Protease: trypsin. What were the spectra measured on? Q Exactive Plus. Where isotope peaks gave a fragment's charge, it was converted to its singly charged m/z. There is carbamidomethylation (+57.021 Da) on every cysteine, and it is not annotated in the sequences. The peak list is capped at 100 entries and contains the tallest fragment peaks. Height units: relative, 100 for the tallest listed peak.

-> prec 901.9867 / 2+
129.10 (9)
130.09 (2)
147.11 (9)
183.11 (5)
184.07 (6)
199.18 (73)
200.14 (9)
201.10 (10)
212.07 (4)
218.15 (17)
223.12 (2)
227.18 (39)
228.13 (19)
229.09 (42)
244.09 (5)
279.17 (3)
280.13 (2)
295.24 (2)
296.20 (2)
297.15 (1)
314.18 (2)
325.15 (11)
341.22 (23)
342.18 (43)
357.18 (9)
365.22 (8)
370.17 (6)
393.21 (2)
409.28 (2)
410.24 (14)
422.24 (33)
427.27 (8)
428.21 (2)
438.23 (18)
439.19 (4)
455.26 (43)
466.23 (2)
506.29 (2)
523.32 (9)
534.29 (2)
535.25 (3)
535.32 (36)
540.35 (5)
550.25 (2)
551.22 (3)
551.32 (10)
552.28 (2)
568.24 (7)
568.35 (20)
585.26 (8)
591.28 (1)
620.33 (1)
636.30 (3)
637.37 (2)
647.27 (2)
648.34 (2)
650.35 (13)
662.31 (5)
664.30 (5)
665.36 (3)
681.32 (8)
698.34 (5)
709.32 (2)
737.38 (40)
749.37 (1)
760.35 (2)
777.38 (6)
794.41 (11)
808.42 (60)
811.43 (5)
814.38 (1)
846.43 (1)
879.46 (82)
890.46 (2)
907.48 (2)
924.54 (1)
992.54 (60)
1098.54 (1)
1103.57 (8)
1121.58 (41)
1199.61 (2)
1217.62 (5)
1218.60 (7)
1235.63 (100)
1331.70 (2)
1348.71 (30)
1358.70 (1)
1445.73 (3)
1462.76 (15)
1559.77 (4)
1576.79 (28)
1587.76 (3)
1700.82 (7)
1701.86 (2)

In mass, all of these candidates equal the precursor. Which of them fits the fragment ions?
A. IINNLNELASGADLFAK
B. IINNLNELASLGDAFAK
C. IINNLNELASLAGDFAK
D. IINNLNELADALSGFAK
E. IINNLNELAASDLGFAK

It is E, IINNLNELAASDLGFAK. A count of matched b and y ions gives 16 for A, 16 for B, 16 for C, 17 for D and 20 for E.

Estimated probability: 0.99
Fragment annotation:
ion	m/z
y1	147.11
y2	218.15
y3	365.22
y4	422.24
y5	535.32
y6	650.35
y7	737.38
y8	808.42
y9	879.46
y10	992.54
y11	1121.58
y12	1235.63
y13	1348.71
y14	1462.76
y15	1576.79
b2	227.18
b3	341.22
b4	455.26
b5	568.35
b7	811.43
y1-H2O	129.10
y1-NH3	130.09
y2-H2O	200.14
y11-H2O	1103.57
y12-H2O	1217.62
y12-NH3	1218.60
y14-NH3	1445.73
y15-NH3	1559.77
b4-NH3	438.23
b5-NH3	551.32
b6-NH3	665.36
b7-NH3	794.41
a2	199.18
a4	427.27
a5	540.35
internal NN-CO	201.10
internal IN	228.13
internal NN	229.09
internal NE	244.09
internal INN	342.18
internal LNE	357.18
internal NELA	428.21